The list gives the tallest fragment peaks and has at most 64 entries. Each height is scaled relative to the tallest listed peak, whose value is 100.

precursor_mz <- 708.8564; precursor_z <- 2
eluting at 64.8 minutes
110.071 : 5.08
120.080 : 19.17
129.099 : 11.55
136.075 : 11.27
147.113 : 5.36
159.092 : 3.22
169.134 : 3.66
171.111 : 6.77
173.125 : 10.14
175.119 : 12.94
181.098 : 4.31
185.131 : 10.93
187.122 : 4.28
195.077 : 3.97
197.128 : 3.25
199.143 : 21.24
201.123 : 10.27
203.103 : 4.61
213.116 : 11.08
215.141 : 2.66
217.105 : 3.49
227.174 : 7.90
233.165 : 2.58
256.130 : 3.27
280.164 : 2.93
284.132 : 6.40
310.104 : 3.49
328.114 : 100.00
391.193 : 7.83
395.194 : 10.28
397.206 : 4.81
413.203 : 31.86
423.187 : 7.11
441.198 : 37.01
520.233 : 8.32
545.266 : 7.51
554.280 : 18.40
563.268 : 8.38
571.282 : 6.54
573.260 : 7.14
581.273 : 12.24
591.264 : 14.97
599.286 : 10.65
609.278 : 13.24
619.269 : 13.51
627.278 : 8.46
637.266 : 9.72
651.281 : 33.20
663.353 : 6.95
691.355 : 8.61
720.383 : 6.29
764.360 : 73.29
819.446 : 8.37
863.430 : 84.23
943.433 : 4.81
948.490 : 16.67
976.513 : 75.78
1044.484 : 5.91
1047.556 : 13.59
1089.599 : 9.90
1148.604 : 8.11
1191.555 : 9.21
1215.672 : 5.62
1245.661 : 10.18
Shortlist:
1. (+26)-EGDILVLMESER (confidence 90%)
PTMs: an acetaldehyde adduct on the N-terminus
Intensity explained: 56%
Measured neutral mass: 1415.698 Da
What each peak is: {"y1": 175.119, "b2-H2O": 195.077, "internal IL": 227.174, "b3-H2O": 310.104, "b3": 328.114, "y3": 391.193, "a4": 413.203, "b4-H2O": 423.187, "b4": 441.198, "y4": 520.233, "b5": 554.280, "y5": 651.281, "y6": 764.360, "y7": 863.430, "y8": 976.513, "y9": 1089.599}

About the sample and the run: Digestion protease: trypsin.